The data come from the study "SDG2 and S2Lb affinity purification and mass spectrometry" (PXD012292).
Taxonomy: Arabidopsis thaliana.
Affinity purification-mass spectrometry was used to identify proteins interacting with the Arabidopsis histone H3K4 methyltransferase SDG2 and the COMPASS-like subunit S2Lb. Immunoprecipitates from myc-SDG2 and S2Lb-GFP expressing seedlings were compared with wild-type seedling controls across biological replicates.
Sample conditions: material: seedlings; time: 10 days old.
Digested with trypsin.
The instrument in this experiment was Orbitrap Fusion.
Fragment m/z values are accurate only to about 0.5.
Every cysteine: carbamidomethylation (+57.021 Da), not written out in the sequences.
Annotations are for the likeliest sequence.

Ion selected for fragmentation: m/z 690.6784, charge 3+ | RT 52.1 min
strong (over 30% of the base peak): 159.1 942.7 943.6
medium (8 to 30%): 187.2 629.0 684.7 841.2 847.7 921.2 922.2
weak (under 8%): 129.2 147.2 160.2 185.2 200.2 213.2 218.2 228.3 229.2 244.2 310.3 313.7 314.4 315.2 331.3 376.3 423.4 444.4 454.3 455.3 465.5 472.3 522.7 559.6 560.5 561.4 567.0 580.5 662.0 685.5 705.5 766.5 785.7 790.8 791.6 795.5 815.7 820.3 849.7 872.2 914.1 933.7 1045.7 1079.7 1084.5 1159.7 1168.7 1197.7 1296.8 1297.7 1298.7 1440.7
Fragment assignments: 129.2 -> y1-H2O | 147.2 -> y1 | 159.1 -> a2 | 187.2 -> b2 | 200.2 -> y2-H2O | 218.2 -> y2 | 244.2 -> b3 | 331.3 -> y3 | 444.4 -> y4 | 522.7 -> y9(2+) | 580.5 -> y10(2+) | 629.0 -> y16(3+) | 684.7 -> precursor-H2O(3+) | 705.5 -> y12(2+) | 785.7 -> y13(2+) | 841.2 -> y14-NH3(2+) | 849.7 -> y14(2+) | 914.1 -> y15(2+) | 942.7 -> y16(2+) | 1159.7 -> y10 | 1296.8 -> y11 | 1297.7 -> y11 M+1
Peptide: SVGEQCIHDDELKDLLAK
Estimated confidence: almost certain, 99%
Share of listed intensity explained: 60%
Bond coverage: 12 of 17
Measured neutral mass: 2069.013 Da